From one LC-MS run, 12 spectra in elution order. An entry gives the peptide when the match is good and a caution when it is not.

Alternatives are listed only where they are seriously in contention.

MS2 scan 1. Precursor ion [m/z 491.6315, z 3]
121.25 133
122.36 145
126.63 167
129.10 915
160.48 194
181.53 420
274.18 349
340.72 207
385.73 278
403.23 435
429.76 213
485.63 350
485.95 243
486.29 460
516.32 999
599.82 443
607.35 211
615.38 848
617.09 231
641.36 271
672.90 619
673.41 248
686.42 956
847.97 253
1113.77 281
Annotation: 516.32 -> y4, 686.42 -> y6, 615.38 -> y5, 672.90 -> y12 2+, 403.23 -> y3, 485.63 -> precursor-H2O 3+, 274.18 -> y2, 385.73 -> b7-NH3 2+, 485.95 -> precursor-NH3 3+, 429.76 -> b8 2+
Call: KSSKEKVAVLEVR, confident

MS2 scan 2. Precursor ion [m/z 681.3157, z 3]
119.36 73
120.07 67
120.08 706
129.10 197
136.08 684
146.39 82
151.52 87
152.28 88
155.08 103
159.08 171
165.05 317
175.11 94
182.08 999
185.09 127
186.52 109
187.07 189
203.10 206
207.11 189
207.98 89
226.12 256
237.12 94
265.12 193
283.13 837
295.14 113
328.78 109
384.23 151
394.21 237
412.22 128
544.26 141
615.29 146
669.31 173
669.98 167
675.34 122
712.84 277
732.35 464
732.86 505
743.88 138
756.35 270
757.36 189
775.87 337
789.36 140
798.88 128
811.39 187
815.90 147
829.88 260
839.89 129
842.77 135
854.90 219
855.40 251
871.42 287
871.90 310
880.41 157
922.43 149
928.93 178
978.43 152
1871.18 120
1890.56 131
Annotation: 120.08 -> Imm-F, 732.86 -> y13 2+ iso1, 732.35 -> y13 2+, 775.87 -> y14 2+, 855.40 -> y16 2+ iso1, 854.90 -> y16 2+, 187.07 -> b2, 811.39 -> y15 2+, 159.08 -> a2, 978.43 -> y9, 743.88 -> y14-CH4SO 2+
Call: GEFSASPM[Oxidation]LKSGMSPEQSR, probable; alternatively GEFSASPMLKSGM[Oxidation]SPEQSR, unlikely
Same sequence; the site is what is uncertain.

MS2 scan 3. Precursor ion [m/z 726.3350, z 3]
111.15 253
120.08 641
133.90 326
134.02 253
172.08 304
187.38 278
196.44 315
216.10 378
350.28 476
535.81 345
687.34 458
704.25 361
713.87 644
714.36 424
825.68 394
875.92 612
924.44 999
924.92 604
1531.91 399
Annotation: 924.44 -> b9, 120.08 -> Imm-F, 875.92 -> y14 2+, 687.34 -> y5, 216.10 -> b2
Call: SQNPPQSKGC[Carbamidomethyl]C[Carbamidomethyl]FVTFYTR, possible

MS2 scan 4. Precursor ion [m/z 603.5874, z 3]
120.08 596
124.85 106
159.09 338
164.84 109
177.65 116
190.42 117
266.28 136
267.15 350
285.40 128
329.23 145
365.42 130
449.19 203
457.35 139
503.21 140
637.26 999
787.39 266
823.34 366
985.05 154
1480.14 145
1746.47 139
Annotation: 637.26 -> y5, 120.08 -> Imm-F, 823.34 -> y6, 267.15 -> a2, 159.09 -> Imm-W, 449.19 -> y3
Call: FFMKGNC[Carbamidomethyl]TWGMNC[Carbamidomethyl]R, possible

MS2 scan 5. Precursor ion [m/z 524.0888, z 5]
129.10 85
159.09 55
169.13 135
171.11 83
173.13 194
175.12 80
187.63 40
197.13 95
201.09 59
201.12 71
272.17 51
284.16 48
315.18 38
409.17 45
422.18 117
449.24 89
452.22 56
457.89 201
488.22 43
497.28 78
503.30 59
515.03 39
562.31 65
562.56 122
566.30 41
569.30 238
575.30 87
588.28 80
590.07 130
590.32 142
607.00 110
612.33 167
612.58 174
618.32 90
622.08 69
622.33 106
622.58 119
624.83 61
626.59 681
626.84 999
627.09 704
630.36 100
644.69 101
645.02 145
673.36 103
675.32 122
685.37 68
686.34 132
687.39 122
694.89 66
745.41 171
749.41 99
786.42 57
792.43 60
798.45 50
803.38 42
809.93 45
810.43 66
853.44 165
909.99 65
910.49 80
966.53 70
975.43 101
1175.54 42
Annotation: 569.30 -> y14 3+, 745.41 -> y12 2+, 853.44 -> y14 2+, 645.02 -> y16 3+ iso1, 687.39 -> y17 3+, 607.00 -> y15 3+, 644.69 -> y16 3+, 630.36 -> y10 2+, 749.41 -> y18 3+, 618.32 -> y5, 171.11 -> b2, 175.12 -> y1, 910.49 -> y15 2+ iso1, 497.28 -> y12 3+, 966.53 -> y16 2+, 685.37 -> b6, 810.43 -> y13 2+ iso1, 694.89 -> y11 2+, 909.99 -> y15 2+, 792.43 -> y19 3+, 503.30 -> y4, 159.09 -> Imm-W, 798.45 -> b7, 809.93 -> y13 2+, 187.63 -> y3 2+
Call: LGAEWKLLSETEKRPFIDEAKR, confident

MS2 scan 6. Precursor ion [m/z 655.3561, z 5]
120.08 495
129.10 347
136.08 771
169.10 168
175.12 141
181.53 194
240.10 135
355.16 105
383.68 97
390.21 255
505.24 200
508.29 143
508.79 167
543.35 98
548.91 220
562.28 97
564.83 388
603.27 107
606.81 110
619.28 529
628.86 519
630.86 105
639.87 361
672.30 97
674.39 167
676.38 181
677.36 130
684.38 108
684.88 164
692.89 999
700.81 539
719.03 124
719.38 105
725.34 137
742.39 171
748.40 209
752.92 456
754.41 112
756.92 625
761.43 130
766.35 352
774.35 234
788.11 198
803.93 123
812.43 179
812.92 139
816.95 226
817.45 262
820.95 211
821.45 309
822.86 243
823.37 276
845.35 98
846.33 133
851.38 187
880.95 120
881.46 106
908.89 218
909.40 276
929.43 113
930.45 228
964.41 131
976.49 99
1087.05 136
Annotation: 692.89 -> y11 2+, 756.92 -> y12 2+, 628.86 -> y10 2+, 752.92 -> b14 2+, 564.83 -> y9 2+, 639.87 -> b12 2+, 821.45 -> y13 2+ iso1, 816.95 -> b15 2+, 820.95 -> y13 2+, 748.40 -> y12-NH3 2+, 812.43 -> y13-NH3 2+, 508.79 -> y8 2+ iso1, 674.39 -> b6, 684.88 -> y11-NH3 2+ iso1, 508.29 -> y8 2+, 175.12 -> y1, 754.41 -> b7-NH3, 684.38 -> y11-NH3 2+, 630.86 -> b12-H2O 2+, 355.16 -> internal-PEQ, 543.35 -> b5
Call: KLISTMPGIHLSPEQQQQQLQSLREQVR, probable

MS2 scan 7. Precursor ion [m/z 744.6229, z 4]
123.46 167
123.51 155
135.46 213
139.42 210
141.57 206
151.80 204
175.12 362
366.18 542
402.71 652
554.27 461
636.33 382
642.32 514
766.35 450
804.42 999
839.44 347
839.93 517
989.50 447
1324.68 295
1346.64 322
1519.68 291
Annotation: 804.42 -> y8, 402.71 -> y8 2+, 366.18 -> b3, 642.32 -> b5, 636.33 -> y6, 175.12 -> y1
Call: DHLYLPLEPSYRESSLSPSPASSISSR, possible

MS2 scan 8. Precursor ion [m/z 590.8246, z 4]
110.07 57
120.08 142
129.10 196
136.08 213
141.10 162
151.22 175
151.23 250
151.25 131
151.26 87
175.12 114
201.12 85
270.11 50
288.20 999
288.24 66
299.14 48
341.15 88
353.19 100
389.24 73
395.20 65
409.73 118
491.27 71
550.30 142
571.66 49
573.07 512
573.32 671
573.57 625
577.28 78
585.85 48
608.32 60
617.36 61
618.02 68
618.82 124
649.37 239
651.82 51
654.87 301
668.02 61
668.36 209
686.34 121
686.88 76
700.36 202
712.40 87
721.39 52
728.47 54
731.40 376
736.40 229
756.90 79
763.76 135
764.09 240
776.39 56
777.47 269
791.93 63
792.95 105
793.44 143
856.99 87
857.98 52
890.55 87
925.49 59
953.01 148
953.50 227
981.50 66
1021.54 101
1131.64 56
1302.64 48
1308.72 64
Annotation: 288.20 -> y2, 573.32 -> y20 4+ iso1, 573.57 -> y20 4+ iso2, 573.07 -> y20 4+, 731.40 -> y19 3+, 654.87 -> y11 2+, 777.47 -> y6, 764.09 -> y20 3+ iso1, 649.37 -> y5, 736.40 -> y12 2+, 136.08 -> Imm-Y, 141.10 -> a2, 793.44 -> y13 2+ iso1, 550.30 -> y4, 120.08 -> Imm-F, 763.76 -> y20 3+, 618.82 -> b12 2+, 175.12 -> y1, 792.95 -> y13 2+, 341.15 -> b4, 856.99 -> y14 2+, 712.40 -> y18 3+, 890.55 -> y7, 577.28 -> internal-PGDAVH, 389.24 -> y6 2+, 491.27 -> y12 3+, 1308.72 -> y11, 617.36 -> y15 3+, 110.07 -> Imm-H, 270.11 -> internal-PGD, 571.66 -> y14 3+
Call: APGDAVHKIYPSAYIKVFDLR, confident

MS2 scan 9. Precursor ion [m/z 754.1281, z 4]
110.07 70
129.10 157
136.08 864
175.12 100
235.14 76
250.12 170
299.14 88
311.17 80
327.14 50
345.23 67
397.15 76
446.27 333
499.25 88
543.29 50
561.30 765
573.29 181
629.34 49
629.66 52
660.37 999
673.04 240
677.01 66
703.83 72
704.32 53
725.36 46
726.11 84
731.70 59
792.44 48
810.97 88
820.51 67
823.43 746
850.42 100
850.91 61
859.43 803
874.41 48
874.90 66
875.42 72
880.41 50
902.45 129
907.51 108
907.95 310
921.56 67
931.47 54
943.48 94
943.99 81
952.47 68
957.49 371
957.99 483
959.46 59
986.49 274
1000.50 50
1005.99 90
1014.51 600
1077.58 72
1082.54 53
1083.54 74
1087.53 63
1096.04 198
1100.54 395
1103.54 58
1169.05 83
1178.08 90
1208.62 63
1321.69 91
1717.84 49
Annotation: 660.37 -> y6, 136.08 -> Imm-Y, 859.43 -> b16 2+, 561.30 -> y5, 823.43 -> y7, 1014.51 -> b19 2+, 957.99 -> b18 2+ iso1, 1100.54 -> y9, 957.49 -> b18 2+, 446.27 -> y4, 907.95 -> b17 2+, 986.49 -> y8, 1096.04 -> b20 2+, 573.29 -> b16 3+, 175.12 -> y1, 850.42 -> b16-H2O 2+, 1005.99 -> b19-NH3 2+, 299.14 -> internal-YY-CO, 1169.05 -> b21-NH3 2+, 311.17 -> internal-PVN, 397.15 -> internal-HSGD, 1077.58 -> b10, 110.07 -> Imm-H, 345.23 -> y3, 1208.62 -> b11, 1087.53 -> b20-NH3 2+, 850.91 -> b16-NH3 2+, 1082.54 -> y9-H2O, 327.14 -> internal-YY, 543.29 -> y5-H2O, 1717.84 -> b16, 792.44 -> b7
Call: AKSMKFVDGLMIHSGDPVNYYVDTAVR, confident

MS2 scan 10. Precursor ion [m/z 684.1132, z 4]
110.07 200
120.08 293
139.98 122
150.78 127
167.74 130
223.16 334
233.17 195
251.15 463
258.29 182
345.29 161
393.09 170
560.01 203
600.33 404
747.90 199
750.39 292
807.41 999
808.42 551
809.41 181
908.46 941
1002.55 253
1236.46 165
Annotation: 807.41 -> y9, 908.46 -> y10, 251.15 -> b2, 223.16 -> a2, 120.08 -> Imm-F, 750.39 -> y8, 110.07 -> Imm-H, 747.90 -> b12 2+
Call: HLFC[Carbamidomethyl]PDLLRDKVAFITGGGSGIGFR, possible

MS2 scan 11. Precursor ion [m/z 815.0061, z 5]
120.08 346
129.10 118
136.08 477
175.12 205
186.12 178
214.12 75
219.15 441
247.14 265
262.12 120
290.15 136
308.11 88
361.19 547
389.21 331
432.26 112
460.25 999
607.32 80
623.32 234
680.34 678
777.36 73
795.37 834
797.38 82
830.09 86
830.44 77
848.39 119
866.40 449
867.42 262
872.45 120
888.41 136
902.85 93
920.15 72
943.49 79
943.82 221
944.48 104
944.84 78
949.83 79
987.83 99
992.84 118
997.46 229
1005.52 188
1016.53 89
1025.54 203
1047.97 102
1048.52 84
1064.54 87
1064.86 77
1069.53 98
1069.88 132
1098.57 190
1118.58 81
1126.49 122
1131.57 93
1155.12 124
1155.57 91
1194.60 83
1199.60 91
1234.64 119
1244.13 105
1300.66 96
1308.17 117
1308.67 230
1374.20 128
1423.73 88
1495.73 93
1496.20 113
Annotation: 460.25 -> b4, 795.37 -> y7, 680.34 -> y6, 361.19 -> b3, 136.08 -> Imm-Y, 866.40 -> y8, 219.15 -> a2, 120.08 -> Imm-F, 389.21 -> y3, 247.14 -> b2, 623.32 -> y5, 997.46 -> y9, 175.12 -> y1, 1025.54 -> b27 3+, 186.12 -> internal-NV-CO, 290.15 -> y2, 1126.49 -> y10, 262.12 -> internal-FN, 848.39 -> y8-H2O, 432.26 -> a4, 1155.57 -> y31 3+, 308.11 -> internal-FC[Carbamidomethyl], 1423.73 -> b25 2+, 1064.54 -> y29 3+, 607.32 -> b5, 214.12 -> internal-NV, 777.36 -> y7-H2O, 920.15 -> y25 3+
Call: VFNVFC[Carbamidomethyl]LYGNVEKVKFMKSKPGAAMVEMADGYAVDR, probable

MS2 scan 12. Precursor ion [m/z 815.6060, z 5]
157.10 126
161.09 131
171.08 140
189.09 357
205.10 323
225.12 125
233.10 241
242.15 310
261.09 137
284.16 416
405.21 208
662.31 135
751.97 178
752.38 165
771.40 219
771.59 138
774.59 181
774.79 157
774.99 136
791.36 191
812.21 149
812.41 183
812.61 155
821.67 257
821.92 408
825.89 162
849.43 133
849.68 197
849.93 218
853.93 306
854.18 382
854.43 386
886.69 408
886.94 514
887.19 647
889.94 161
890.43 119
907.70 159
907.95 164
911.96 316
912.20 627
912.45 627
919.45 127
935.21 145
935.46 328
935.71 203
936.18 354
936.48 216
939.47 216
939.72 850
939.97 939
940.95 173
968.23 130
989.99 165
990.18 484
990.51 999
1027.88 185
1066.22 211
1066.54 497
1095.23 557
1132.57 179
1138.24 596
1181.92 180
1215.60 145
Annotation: 990.51 -> y25 3+ iso1, 1138.24 -> b29 3+, 1095.23 -> b28 3+, 1066.54 -> y27 3+ iso1, 990.18 -> y25 3+, 284.16 -> b3-H2O, 189.09 -> b2, 1066.22 -> y27 3+, 405.21 -> y3, 791.36 -> b7, 1027.88 -> y26 3+, 812.41 -> precursor-NH3 5+ iso1, 1181.92 -> y30 3+, 989.99 -> y17 2+, 825.89 -> y14 2+, 889.94 -> y15 2+, 812.61 -> precursor-NH3 5+ iso2, 812.21 -> precursor-NH3 5+, 1215.60 -> y31 3+, 171.08 -> b2-H2O, 662.31 -> b6, 161.09 -> a2, 919.45 -> y8
Call: STLQTMESDIYTEVRELVSLKQEQQAFKEAADTER, probable

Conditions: The sample is from Homo sapiens. The study asks whether N-terminal cysteine proteins are acetylated by NatA or oxidised by the oxygen-sensing enzyme ADO. Here, FLAG-tagged JunB was immunoprecipitated from ADO knockout HAP1 cells treated with control siRNA or siRNA against NAA10 or NAA20, with two biological replicates each. The JunB N-terminal acetylation status was then determined by LC-MS/MS. Sample conditions: strain: HAP1; material: cells; genotype: ADO knockout, transfected with JUNB-FLAG plasmid; health: chronic myelogenous leukemia derived cell line; treatment: non-targeting control siRNA; dose: 25 nM siRNA; medium: IMDM; extract: JUNB-FLAG immunoprecipitation (Flag-Trap), Arg-C digest. MS/MS on Orbitrap Eclipse, fragmentation by HCD.